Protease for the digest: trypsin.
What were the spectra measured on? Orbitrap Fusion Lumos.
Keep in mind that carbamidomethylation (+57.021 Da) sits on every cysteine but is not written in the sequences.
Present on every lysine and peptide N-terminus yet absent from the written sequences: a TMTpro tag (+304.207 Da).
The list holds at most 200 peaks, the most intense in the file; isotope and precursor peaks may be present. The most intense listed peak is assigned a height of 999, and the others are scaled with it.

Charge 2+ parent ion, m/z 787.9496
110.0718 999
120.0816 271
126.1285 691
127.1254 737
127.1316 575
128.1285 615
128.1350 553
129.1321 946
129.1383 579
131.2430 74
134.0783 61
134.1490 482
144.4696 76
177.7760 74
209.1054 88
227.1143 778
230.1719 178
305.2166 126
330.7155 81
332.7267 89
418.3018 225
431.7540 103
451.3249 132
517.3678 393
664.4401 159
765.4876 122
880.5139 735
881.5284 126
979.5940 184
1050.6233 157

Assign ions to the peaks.
227.11 y2+ +HA, 418.30 b1+ +L, 517.37 b2+ +V, 664.44 b3+ +F, 765.49 b4+ +T, 880.51 b5+ +D, 979.59 b6+ +V, 1050.62 b7+ +A, 209.11 y2-H2O+, 110.07 imm. H, 120.08 imm. F, 305.22 intact tag, 126.13 reporter, 127.13 reporter, 127.13 reporter, 128.13 reporter, 128.14 reporter, 129.13 reporter, 129.14 reporter, 134.15 reporter

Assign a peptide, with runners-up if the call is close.
LVFTDVANAIHA (99%)

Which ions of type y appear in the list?
y2.

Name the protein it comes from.
Uncharacterized protein C3orf18 homolog (Q8BGK9), residues 153 to 164.

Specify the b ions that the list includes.
b1, b2, b3, b4, b5, b6 and b7.